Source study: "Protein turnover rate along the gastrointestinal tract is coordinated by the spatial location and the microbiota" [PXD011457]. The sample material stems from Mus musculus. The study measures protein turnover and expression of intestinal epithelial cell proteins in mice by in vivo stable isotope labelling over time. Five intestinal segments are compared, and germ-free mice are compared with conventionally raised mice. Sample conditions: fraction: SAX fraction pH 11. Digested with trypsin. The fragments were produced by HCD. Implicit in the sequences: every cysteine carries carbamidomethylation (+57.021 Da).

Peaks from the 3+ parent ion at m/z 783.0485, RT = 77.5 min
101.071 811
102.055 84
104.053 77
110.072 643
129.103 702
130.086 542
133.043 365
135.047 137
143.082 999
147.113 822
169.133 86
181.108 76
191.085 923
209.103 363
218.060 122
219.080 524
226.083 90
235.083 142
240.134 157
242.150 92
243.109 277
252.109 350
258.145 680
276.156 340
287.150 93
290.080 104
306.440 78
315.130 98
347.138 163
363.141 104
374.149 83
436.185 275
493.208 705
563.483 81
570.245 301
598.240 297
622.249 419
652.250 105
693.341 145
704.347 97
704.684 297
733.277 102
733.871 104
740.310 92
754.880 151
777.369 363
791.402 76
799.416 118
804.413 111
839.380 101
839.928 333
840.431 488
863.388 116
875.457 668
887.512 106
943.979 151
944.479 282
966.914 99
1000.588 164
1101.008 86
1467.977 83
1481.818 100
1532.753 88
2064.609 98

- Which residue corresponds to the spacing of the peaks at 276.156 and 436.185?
  They sit 160.029 apart, and that matches cysteine (C) with carbamidomethylation (residue mass 160.031).

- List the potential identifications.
    SMQNHAAVFRVGSVLQEGCEK - 99%

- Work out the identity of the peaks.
  101.071 = Imm-Q; 102.055 = Imm-E; 104.053 = Imm-M; 110.072 = Imm-H; 129.103 = y1-H2O; 130.086 = y1-NH3; 133.043 = Imm-C(cam); 143.082 = internal AA; 147.113 = y1; 181.108 = internal HA-CO; 191.085 = a2; 209.103 = internal HA; 218.060 = internal GC; 219.080 = b2; 242.150 = internal LQ; 243.109 = internal QN; 252.109 = internal NH; 258.145 = y2-H2O; 276.156 = y2; 290.080 = internal CE; 315.130 = internal QEG; 347.138 = b3; 374.149 = internal MQN; 436.185 = y3; 493.208 = y4; 570.245 = a5; 598.240 = b5; 622.249 = y5; 652.250 = b6-NH3; 693.341 = b13^2; 733.277 = y6-NH3; 733.871 = b14-H2O^2; 740.310 = b7; 754.880 = y13^2; 777.369 = precursor-NH3^3; 799.416 = b15^2; 804.413 = y14^2; 839.380 = b8; 839.928 = y15^2; 840.431 = y15^2 M+1; 863.388 = y7; 875.457 = y16^2; 943.979 = y17^2; 944.479 = y17^2 M+1; 1101.008 = b20^2

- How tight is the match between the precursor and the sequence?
  The theoretical value, m/z 783.0476, yields a relative error of +1.2 ppm.

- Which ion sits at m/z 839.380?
  m/z 839.380: b8, the first 8 residues (SMQNHAAV), charge 1+.